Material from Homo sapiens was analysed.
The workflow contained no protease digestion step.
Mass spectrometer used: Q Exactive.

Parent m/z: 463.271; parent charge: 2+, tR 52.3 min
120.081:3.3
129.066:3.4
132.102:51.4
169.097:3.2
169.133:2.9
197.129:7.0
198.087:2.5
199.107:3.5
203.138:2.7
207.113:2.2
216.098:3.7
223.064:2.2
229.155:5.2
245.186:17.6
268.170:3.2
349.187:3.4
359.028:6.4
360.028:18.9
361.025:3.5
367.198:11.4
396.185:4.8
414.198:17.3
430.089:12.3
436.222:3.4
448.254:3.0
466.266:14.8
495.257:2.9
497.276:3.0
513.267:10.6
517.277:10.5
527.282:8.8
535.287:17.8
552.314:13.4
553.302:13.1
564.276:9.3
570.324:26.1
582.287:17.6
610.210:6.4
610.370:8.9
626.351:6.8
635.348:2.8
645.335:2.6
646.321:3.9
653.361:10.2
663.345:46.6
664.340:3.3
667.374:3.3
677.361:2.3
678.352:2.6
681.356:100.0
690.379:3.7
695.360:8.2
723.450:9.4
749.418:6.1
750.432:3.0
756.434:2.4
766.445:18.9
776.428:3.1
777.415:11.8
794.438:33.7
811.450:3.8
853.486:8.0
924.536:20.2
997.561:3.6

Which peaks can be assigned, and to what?
132.102: y(1) +L, 245.186: y(2) +L, 197.129: b(2) +VP, 466.266: b(5) +APT, 553.302: b(6) +S, 681.356: b(7) +Q, 794.438: b(8) +L, 448.254: b(5)-H2O, 535.287: b(6)-H2O, 663.345: b(7)-H2O, 776.428: b(8)-H2O, 777.415: b(8)-NH3, 169.133: a(2), 653.361: a(7), 766.445: a(8), 169.097: PA internal, 198.087: SQ-H2O internal, 199.107: PT internal, 216.098: SQ internal, 367.198: PAPT internal, 414.198: PTSQ internal, 527.282: PTSQL internal, 582.287: PAPTSQ internal

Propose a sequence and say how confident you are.
- VPAPTSQLL: high, 98%

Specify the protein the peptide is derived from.
Msx2-interacting protein (SPEN, Q96T58), residues 315 to 323.

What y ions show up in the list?
y1 and y2.